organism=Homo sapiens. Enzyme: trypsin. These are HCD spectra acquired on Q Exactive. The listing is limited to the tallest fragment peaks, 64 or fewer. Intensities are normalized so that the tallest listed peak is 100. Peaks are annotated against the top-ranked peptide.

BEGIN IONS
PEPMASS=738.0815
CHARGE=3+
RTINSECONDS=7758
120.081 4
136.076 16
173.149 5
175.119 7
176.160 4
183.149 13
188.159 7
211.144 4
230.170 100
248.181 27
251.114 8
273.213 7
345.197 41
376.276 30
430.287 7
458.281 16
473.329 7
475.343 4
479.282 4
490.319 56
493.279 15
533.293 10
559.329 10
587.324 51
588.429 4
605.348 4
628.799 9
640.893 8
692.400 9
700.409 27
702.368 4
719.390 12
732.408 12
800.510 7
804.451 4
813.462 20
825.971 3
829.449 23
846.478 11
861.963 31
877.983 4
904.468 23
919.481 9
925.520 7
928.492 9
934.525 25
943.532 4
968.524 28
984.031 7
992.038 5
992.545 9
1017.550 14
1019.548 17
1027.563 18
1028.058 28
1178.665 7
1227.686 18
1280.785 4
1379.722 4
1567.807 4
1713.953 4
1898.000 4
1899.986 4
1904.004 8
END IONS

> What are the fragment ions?
376.28: y1 | 490.32: y2 | 605.35: y3 | 719.39: y4 | 904.47: y6 | 1017.55: y7 | 1227.69: y9 | 692.40: y10^2 | 813.46: y12^2 | 877.98: y13^2 | 934.53: y14^2 | 345.20: b1 | 458.28: b2 | 587.32: b3 | 700.41: b4 | 829.45: b5 | 493.28: b6^2 | 804.45: b12^2 | 861.96: b13^2 | 702.37: y4-17 | 925.52: y14-18^2 | 968.52: b6-17 | 533.29: b7-17^2 | 1178.67: b8-17 | 430.29: a2 | 559.33: a3 | 732.41: prec-17^3 | 183.15: int PI-28 | 211.14: int PI | 230.17: tag ion

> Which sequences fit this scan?
(tmt)-DLEIERPILGQNDNK(tmt)
P(correct): 99%
Runners-up: none in contention

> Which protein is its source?
Protein NDRG3 (NDRG3, Q9UGV2), residues 234 to 248.

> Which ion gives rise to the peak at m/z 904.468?
The signal at m/z 904.468 corresponds to y6, namely the last 6 residues (GQNDNK), charge 1+.